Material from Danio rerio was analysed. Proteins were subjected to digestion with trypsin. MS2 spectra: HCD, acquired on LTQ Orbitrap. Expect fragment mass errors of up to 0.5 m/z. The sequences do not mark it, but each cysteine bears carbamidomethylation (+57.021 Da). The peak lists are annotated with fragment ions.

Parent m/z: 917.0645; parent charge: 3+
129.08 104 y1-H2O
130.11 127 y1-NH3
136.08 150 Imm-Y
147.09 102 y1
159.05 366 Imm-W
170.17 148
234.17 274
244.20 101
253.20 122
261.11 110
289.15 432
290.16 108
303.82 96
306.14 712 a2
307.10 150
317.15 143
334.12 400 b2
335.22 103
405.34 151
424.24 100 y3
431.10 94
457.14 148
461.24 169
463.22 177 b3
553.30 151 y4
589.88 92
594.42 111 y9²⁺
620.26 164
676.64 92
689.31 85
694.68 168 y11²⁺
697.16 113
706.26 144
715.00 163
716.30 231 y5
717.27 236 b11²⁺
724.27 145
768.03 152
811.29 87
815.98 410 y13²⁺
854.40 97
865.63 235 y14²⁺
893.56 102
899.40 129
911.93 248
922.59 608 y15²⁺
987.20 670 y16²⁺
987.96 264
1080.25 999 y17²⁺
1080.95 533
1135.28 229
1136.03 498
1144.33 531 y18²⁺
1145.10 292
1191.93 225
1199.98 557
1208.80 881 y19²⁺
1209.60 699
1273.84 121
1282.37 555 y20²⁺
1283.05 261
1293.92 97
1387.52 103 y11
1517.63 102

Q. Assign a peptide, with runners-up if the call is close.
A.
* WFEQWENVNEAERGEEYENYK | 99%

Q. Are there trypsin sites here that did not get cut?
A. 1, after R13.

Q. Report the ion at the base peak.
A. The signal at m/z 1080.25 is annotated y17²⁺: the last 17 residues (WENVNEAERGEEYENYK), charge 2+.

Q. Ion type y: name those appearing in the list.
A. y1, y3, y4, y5, y9, y11, y13, y14, y15, y16, y17, y18, y19 and y20.